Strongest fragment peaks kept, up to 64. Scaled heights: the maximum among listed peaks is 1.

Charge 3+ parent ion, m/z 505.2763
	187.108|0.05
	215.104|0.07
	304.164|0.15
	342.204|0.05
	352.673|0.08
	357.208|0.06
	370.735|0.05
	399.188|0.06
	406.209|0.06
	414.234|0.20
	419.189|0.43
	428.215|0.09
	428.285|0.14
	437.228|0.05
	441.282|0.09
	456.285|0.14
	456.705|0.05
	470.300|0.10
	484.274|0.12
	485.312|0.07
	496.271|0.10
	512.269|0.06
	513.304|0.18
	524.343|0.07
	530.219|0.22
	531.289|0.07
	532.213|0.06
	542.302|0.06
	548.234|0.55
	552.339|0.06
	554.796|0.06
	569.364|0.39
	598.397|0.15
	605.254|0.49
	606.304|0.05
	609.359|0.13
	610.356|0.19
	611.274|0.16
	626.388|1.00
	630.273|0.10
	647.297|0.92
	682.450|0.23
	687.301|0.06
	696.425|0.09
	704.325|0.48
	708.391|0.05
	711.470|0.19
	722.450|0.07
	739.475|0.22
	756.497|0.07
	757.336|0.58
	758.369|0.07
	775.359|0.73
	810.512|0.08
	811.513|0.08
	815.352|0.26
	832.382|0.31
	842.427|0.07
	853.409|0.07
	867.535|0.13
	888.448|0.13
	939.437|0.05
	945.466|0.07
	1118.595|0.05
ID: [Carbamyl]-LKEVLLQVEDER (probable)
Theoretical neutral mass: 1512.8148 Da; Error: -5.1 ppm; Bonds covered: 8 of 11; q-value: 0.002; From protein: Myosin-11 (Myh11, O08638); Residues: 1851-1862; Precursor neutral mass: 1512.807 Da
Peak identities: 304.164 y2, 342.204 internal EVL, 414.234 b3, 419.189 y3, 470.300 internal KEVL, 485.312 a4, 496.271 b4-NH3, 513.304 b4, 530.219 y4-H2O, 548.234 y4, 598.397 a5, 609.359 b5-NH3, 626.388 b5, 630.273 y5-NH3, 647.297 y5, 722.450 b6-NH3, 739.475 b6, 757.336 y6-H2O, 775.359 y6, 867.535 b7, 888.448 y7

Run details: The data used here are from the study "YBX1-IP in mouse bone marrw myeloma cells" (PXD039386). The sample comes from Mus musculus. Conditions of this sample: material: bone marrow myeloma cells; treatment: immunoprecipitation with anti-YBX1 antibody; extract: YBX1 immunoprecipitate, in-gel trypsin digest. Protease: trypsin. Fragmentation was carried out by CID, with Q Exactive HF as the instrument.